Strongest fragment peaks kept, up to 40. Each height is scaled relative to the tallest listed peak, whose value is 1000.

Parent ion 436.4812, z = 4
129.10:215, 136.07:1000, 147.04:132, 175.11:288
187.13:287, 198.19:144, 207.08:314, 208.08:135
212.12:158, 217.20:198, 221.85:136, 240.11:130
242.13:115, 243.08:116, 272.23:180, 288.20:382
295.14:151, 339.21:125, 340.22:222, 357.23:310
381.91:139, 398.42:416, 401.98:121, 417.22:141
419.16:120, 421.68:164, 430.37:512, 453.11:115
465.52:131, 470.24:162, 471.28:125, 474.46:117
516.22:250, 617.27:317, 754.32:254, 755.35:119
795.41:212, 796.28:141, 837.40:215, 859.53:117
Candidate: KNNIPFQM[Oxidation]HTVELR (near certain, 99%)
Modifications: oxidation on M8
Calculated monoisotopic mass: 1741.8934 Da
Share of listed intensity explained: 30%
Residues whose order the peaks leave open: K1-N2, P5-Q7
Peak annotations: 288.20: y2, 617.27: y5, 357.23: b3, 175.11: y1, 754.32: y6, 516.22: y4, 421.68: b7(2+), 470.24: b4, 417.22: y3, 339.21: b3-H2O, 755.35: y6 13C, 243.08: b2

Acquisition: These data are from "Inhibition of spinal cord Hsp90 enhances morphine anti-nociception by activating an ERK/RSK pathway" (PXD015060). The sample originates from Mus musculus. Experimental condition: material: spinal cord lysate; extract: SDS-PAGE gel slice, in-gel trypsin digest. The instrument used was Orbitrap Fusion Lumos. Low-resolution MS/MS; allow 0.5 m/z on fragment masses.